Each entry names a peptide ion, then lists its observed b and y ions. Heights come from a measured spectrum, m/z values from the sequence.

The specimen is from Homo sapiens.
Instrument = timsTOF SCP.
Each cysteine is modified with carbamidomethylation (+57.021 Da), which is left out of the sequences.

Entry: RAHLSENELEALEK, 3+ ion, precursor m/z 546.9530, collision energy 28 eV
1074.531, 55 y9; 945.489, 38 y8;
937.449, 25 b8; 831.446, 48 y7;
702.403, 28 y6; 694.363, 55 b6;
590.291, 45 b10++; 589.319, 95 y5;
581.285, 62 y10++; 565.320, 15 b5;
525.770, 100 b9++; 478.288, 51 b4;
469.228, 66 b8++; 460.277, 33 y4;
389.239, 32 y3; 365.204, 39 b3;
283.164, 78 b5++; 276.155, 54 y2

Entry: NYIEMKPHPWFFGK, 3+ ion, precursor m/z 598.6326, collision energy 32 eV
1015.515, 49 y8; 1013.487, 42 b8;
918.462, 27 y7; 840.424, 35 y13++;
781.403, 43 y6; 779.376, 34 b6;
758.892, 12 y12++; 702.350, 100 y11++;
684.350, 51 y5; 648.813, 65 b10++;
637.829, 48 y10++; 572.309, 63 y9++;
520.240, 44 b4; 508.261, 74 y8++;
507.247, 57 b8++; 498.271, 20 y4;
459.735, 39 y7++; 391.205, 51 y6++;
391.198, 79 b3; 390.191, 12 b6++;
351.203, 51 y3; 278.114, 56 b2

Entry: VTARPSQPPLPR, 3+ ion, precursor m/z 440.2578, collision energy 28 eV
891.505, 70 y8; 740.405, 62 b7;
612.346, 82 b6; 610.349, 100 y11++;
579.361, 48 y5; 559.825, 76 y10++;
525.314, 10 b5; 482.309, 90 y4;
428.262, 72 b4; 385.256, 87 y3;
272.172, 90 y2

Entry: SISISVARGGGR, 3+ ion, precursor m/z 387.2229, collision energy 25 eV
759.422, 21 y8; 672.390, 15 y7;
536.815, 32 y11++; 480.273, 100 y10++;
464.764, 11 b10++; 436.757, 65 y9++;
380.215, 48 y8++; 346.183, 5 y4;
336.699, 37 y7++

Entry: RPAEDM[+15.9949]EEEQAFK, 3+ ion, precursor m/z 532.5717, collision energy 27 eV
974.388, 36 b8; 880.405, 27 y7;
845.346, 50 b7; 751.362, 27 y6;
716.303, 61 b6; 651.767, 46 b11++;
622.320, 89 y5; 571.737, 30 y9++;
569.268, 55 b5; 552.219, 46 b9++;
514.224, 46 y8++; 493.277, 35 y4;
454.241, 60 b4; 423.177, 62 b7++;
365.218, 50 y3; 358.655, 100 b6++;
325.198, 47 b3; 294.181, 41 y2;
285.138, 95 b5++; 254.161, 32 b2

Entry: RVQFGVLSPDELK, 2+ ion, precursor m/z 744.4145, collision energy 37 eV
1228.632, 61 b11; 887.510, 63 b8;
800.478, 42 b7; 688.351, 44 y6;
687.394, 100 b6; 531.304, 61 b4;
504.266, 61 y4; 389.239, 38 y3;
384.235, 77 b3

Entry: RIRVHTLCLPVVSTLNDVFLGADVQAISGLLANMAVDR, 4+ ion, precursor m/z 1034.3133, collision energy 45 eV
1138.091, 61 y22++; 1059.562, 44 y10;
779.424, 35 y15++; 776.372, 38 y7;
722.932, 100 b12++

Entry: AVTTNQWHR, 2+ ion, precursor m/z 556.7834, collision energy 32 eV
942.454, 84 y7; 841.406, 92 y6;
740.359, 100 y5; 626.316, 68 y4;
498.257, 98 y3; 487.251, 85 b5;
312.178, 99 y2